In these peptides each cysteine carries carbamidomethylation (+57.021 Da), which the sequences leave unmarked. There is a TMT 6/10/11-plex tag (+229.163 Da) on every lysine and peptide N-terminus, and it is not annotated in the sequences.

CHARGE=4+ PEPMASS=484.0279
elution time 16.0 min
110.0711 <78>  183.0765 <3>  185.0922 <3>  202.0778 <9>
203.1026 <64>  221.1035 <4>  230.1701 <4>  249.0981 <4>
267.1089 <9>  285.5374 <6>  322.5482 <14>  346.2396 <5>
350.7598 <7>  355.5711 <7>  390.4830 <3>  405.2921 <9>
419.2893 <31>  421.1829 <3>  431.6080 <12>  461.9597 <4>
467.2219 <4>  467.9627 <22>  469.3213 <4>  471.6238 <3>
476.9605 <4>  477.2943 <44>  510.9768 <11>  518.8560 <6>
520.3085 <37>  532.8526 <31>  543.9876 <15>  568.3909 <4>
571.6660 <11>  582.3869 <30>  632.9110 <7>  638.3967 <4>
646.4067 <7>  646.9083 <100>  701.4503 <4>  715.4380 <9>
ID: KLHQVVEHEATPS
Confidence in the match: very high, 99%
Alternative assignments: nothing close
Theoretical neutral mass: 1932.0835 Da
Share of listed intensity explained: 79%
Bond coverage: 10 of 12
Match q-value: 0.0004
Precursor neutral mass: 1932.082 Da
Termini: one end was not made by the enzyme
Order taken from the database: K1-L2, P12-S13
Ion assignments:
y2 203.1026
b2²⁺ 350.7598
b3²⁺ 419.2893
b4³⁺ 322.5482
b5²⁺ 532.8526
b5³⁺ 355.5711
b6²⁺ 582.3869
b7²⁺ 646.9083
b7³⁺ 431.6080
b8²⁺ 715.4380
b8³⁺ 477.2943
b9³⁺ 520.3085
b10³⁺ 543.9876
y2-H2O 185.0922
b7-NH3²⁺ 638.3967
internal-EH-H2O 249.0981
internal-EH 267.1089
Imm-H 110.0711
cleaved tag 230.1701

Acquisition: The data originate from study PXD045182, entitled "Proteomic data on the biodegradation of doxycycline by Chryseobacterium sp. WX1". Derived from Chryseobacterium sp. P567. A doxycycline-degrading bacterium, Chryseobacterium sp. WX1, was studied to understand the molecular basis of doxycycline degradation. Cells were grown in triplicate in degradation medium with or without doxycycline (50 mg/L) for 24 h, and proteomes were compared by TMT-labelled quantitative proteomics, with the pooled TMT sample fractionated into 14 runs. Digestion was done with trypsin. Data were collected with HCD fragmentation on Orbitrap Exploris 480.